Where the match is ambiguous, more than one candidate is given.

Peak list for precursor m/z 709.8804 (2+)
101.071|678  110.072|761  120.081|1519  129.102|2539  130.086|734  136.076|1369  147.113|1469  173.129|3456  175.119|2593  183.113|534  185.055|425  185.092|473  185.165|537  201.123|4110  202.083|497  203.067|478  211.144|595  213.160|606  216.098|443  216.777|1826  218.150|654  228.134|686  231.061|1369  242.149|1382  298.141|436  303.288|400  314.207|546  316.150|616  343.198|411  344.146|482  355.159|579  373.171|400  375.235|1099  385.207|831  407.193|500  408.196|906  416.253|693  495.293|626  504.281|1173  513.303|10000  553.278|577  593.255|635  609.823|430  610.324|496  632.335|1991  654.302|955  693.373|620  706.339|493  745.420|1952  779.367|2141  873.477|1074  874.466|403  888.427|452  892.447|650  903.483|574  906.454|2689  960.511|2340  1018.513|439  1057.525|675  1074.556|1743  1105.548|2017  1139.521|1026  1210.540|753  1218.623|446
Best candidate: SLISDFKDPPTAK [99%]
Monoisotopic mass: 1417.7453 Da
Error: +0.7 ppm
Intensity explained: 49%
Cleavages seen: 8 of 12
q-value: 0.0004
Taxon: Homo sapiens
Cleavage: one end was not made by the enzyme
Order taken from the database: S1-L2, F6-D8, P10-T11
Assigned peaks:
513.303  y5+
201.123  b2+
173.129  a2+
906.454  b8+
129.102  y1-H2O+
1105.548  y10+
120.081  imm F
147.113  y1+
130.086  y1-NH3+
416.253  y4+
218.150  y2+
495.293  y5-H2O+
316.150  int(ISD)
553.278  y10++
903.483  y8+
314.207  b3+
183.113  b2-H2O+
610.324  y6-H2O+
203.067  int(SD)
1218.623  y11+
1018.513  y9+
298.141  int(ISD-H2O)
609.823  y11++
185.055  int(SD-H2O)

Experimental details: Sample origin: Homo sapiens. Conditions of this sample: material: brain tissue; clinical group: control. Enzyme used for proteolysis: trypsin. Peptides were fragmented with HCD and the spectra were recorded on Q Exactive HF.